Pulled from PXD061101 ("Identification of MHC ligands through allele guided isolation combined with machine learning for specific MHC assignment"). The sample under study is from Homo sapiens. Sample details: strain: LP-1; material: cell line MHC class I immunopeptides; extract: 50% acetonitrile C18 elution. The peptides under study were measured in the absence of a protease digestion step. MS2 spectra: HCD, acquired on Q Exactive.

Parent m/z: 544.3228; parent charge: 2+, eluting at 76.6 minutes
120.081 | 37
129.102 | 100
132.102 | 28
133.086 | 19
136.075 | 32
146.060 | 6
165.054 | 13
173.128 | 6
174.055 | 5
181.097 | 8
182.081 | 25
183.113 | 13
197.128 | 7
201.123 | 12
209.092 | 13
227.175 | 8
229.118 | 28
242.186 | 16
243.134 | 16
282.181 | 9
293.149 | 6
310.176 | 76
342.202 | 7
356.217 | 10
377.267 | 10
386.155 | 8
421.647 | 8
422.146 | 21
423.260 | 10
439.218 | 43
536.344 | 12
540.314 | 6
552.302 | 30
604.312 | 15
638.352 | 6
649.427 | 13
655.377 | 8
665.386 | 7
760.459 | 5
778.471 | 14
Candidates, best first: {"(pyro)-QVLDLLKYL": "very likely"}
Modifications: cyclisation to pyroglutamate on the N-terminus | Formula: C53H86N10O14 | Theoretical neutral mass: 1086.6325 Da | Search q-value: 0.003 | Source protein: Serine-protein kinase ATM (ATM, Q13315) | Position in protein: 1537-1545 | Organism: Homo sapiens | Precursor neutral mass: 1086.631 Da | Order taken from the database: Q1-D4, K7-Y8
Labelled peaks:
120.081 | 37 = unassigned
129.102 | 100 = unassigned
132.102 | 28 = y1
133.086 | 19 = unassigned
136.075 | 32 = imm. Y
146.060 | 6 = unassigned
165.054 | 13 = unassigned
173.128 | 6 = unassigned
174.055 | 5 = unassigned
181.097 | 8 = unassigned
182.081 | 25 = unassigned
183.113 | 13 = a2
197.128 | 7 = unassigned
201.123 | 12 = unassigned
209.092 | 13 = unassigned
227.175 | 8 = unassigned
229.118 | 28 = unassigned
242.186 | 16 = unassigned
243.134 | 16 = unassigned
282.181 | 9 = unassigned
293.149 | 6 = unassigned
310.176 | 76 = unassigned
342.202 | 7 = internal LDL
356.217 | 10 = unassigned
377.267 | 10 = unassigned
386.155 | 8 = unassigned
421.647 | 8 = unassigned
422.146 | 21 = unassigned
423.260 | 10 = y3
439.218 | 43 = b4
536.344 | 12 = y4
540.314 | 6 = unassigned
552.302 | 30 = b5
604.312 | 15 = unassigned
638.352 | 6 = unassigned
649.427 | 13 = y5
655.377 | 8 = unassigned
665.386 | 7 = b6
760.459 | 5 = unassigned
778.471 | 14 = unassigned